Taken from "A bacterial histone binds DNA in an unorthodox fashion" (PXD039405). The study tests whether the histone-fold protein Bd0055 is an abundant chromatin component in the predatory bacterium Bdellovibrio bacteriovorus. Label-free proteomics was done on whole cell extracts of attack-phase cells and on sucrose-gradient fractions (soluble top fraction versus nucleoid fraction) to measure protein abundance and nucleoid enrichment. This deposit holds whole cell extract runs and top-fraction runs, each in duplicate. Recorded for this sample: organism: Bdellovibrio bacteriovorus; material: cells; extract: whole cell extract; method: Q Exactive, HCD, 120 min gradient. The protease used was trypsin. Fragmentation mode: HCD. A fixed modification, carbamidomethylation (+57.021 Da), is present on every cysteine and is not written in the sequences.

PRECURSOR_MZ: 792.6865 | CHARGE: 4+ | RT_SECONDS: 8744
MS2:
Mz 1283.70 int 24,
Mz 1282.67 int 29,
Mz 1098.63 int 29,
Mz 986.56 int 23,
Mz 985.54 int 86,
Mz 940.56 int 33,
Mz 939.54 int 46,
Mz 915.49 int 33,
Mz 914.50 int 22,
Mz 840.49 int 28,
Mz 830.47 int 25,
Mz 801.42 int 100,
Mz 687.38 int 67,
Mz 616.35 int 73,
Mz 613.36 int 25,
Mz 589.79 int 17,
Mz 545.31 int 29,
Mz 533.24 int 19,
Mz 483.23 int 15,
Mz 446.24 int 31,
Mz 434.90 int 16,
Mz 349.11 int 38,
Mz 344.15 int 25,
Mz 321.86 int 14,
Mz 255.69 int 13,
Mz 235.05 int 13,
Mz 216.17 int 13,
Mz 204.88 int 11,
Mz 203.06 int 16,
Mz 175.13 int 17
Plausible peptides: {"KIEEIINVIDDIAFQTNLLALNAAVEAAR": "fairly high"}
PTMs: none; Formula: C141H235N37O45; Theoretical neutral mass: 3166.7238 Da; Mass error: -2.2 ppm; Bond coverage: 12 of 28; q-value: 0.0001; Measured neutral mass: 3166.717 Da; Order not fixed by the main ion series: K1-I5, I6-N7, I9-D11, I12-L18, E26-R29
Labelled peaks:
* 344.15 = int IDD
* 446.24 = y4
* 545.31 = y5
* 613.36 = b5
* 616.35 = y6
* 687.38 = y7
* 801.42 = y8
* 840.49 = b7
* 914.50 = y9
* 939.54 = b8
* 985.54 = y10
* 1098.63 = y11
* 1282.67 = b11